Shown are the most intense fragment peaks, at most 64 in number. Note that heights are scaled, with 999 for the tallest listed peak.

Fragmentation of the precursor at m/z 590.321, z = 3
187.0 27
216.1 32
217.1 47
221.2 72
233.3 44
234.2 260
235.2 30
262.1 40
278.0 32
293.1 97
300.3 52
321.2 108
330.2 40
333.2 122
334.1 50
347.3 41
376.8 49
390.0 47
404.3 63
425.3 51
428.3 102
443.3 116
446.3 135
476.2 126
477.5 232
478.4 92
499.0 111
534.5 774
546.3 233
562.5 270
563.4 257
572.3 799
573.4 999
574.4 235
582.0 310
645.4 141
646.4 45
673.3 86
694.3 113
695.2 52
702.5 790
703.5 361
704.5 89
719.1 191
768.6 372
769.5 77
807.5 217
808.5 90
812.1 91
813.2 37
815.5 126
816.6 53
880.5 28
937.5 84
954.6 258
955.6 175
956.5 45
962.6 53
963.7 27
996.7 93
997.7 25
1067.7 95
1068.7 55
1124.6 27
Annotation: 234.2 (y2 +SK), 333.2 (y3 +V), 446.3 (y4 +I), 574.4 (y5 +Q), 645.4 (y6 +A), 702.5 (y7 +G), 815.5 (y8 +L), 962.6 (y9 +F), 694.3 (b6), 807.5 (b7 +I), 954.6 (b8 +F), 1067.7 (b9 +L), 534.5 (b9++), 1124.6 (b10 +G), 719.1 (b13++ +AQI), 768.6 (b14++ +V), 812.1 (b15++ +S), 216.1 (y2-H2O), 428.3 (y4-H2O), 646.4 (y6 iso1), 695.2 (b6 iso1), 703.5 (y7 iso1), 808.5 (b7 iso1), 816.6 (y8 iso1), 955.6 (b8 iso1), 963.7 (y9 iso1), 1068.7 (b9 iso1)
Putative peptide: SGYSE[Carbamidomethyl]IIFLGAQIVSK [0.50] / [Carbamidomethyl]-SGYSEIIFLGAQIVSK [0.20] / something unlisted [0.30]
Precursor neutral mass: 1767.941 Da

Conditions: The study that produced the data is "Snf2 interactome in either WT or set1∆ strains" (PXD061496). Organism(s): Saccharomyces cerevisiae. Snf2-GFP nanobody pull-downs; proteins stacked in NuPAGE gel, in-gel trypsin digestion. Digestion was done with trypsin. Spectra were acquired on Orbitrap Fusion. Low-resolution MS/MS; allow 0.5 m/z on fragment masses.